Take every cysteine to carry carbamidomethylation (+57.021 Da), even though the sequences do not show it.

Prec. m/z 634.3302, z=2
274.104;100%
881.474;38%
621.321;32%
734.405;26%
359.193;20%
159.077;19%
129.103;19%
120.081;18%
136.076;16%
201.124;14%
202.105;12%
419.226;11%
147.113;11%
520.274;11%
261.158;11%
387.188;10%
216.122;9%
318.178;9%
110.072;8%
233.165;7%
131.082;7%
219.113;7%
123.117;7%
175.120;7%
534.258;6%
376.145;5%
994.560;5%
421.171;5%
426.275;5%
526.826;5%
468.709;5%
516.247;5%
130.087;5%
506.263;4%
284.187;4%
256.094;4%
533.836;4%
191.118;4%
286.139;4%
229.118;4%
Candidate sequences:
1. TGDIFITTTGNK, probability 99%
PTMs: none
Formula: C55H90N14O20
Calculated monoisotopic mass: 1266.6456 Da
Precursor error: +0.2 ppm
Share of listed intensity explained: 78%
Precursor neutral mass: 1266.646 Da
Stretches of unproven order: T1-G2
Annotation:
  120.08 immonium F
  129.10 y1-H2O
  130.09 y1-NH3
  131.08 a2
  147.11 y1
  159.08 b2
  201.12 int. DI-CO
  229.12 int. DI
  256.09 b3-H2O
  261.16 y2
  274.10 b3
  286.14 int. GDI
  318.18 y3
  359.19 y7-NH3²⁺
  387.19 b4
  419.23 y4
  506.26 a5
  516.25 b5-H2O
  520.27 y5
  534.26 b5
  621.32 y6
  734.41 y7
  881.47 y8
  994.56 y9

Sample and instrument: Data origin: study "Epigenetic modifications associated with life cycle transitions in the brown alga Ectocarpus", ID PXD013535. Taxonomy: Ectocarpus siliculosus. Conditions of this sample: strain: Ec32; material: histones from isolated nuclei; extract: acid-extracted histones, SDS-PAGE gel band, protease digest. The peptides result from digestion with trypsin. Instrument used: Q Exactive HF-X. Fragmentation used: HCD.